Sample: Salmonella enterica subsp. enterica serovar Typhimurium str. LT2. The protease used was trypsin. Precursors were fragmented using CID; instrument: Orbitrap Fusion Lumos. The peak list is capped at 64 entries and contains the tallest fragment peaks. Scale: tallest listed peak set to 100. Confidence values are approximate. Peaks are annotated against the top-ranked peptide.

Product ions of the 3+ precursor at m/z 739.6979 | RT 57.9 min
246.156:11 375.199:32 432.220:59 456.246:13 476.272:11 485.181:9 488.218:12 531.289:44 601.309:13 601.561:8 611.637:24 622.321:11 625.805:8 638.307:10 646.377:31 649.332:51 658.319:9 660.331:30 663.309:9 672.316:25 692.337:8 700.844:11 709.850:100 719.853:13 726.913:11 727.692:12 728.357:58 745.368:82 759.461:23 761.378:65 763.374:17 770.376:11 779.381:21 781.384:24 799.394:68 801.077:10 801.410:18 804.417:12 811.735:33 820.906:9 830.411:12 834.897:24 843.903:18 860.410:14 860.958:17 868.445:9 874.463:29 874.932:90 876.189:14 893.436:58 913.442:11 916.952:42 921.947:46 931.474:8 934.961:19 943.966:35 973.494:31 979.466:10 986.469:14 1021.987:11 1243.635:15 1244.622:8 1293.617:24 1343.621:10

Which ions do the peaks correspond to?
246.156 (y2+); 375.199 (y3+); 432.220 (y4+); 531.289 (y5+); 660.331 (y6+); 761.378 (y7+); 874.463 (y8+); 625.805 (y12++); 709.850 (y14++); 745.368 (y15++); 943.966 (y19++); 728.357 (b8+); 799.394 (b9+); 1343.621 (b15+); 700.844 (y14-H2O++); 934.961 (y19-H2O++); 781.384 (b9-H2O+)

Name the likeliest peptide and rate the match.
ASTAPQTAAPAGDGFLTEVGEAR (prob. 99%)